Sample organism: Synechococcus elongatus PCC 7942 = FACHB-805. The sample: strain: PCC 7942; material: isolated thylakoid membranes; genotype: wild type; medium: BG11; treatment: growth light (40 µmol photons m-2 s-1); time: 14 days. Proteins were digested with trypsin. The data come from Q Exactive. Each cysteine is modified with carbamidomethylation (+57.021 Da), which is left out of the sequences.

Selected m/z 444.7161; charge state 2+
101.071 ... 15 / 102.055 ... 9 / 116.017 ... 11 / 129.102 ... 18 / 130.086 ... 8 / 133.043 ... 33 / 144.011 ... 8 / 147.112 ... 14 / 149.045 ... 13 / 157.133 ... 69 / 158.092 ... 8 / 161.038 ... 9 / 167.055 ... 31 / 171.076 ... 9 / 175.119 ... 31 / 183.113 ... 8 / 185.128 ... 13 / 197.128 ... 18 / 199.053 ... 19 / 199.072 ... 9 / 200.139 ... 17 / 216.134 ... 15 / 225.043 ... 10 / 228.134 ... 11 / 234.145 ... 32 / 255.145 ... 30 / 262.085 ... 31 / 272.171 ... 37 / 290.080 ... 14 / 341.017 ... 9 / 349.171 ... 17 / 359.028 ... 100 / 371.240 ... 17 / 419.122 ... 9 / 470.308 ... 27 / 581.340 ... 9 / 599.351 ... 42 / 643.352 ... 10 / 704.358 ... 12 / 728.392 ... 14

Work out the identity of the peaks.
102.055 immonium E
133.043 a1
158.092 y1-NH3
175.119 y1
255.145 y2-NH3
262.085 a2
272.171 y2
290.080 b2
371.240 y3
419.122 b3
470.308 y4
581.340 y5-H2O
599.351 y5
728.392 y6

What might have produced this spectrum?
CEEVVPR
Certainty: 0.99

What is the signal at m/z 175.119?
m/z 175.119 is identified as y1, representing the last residue (R), charge 1+.

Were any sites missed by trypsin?
Missed sites: 0.

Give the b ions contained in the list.
b2 and b3.

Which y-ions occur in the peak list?
y1, y2, y3, y4, y5 and y6.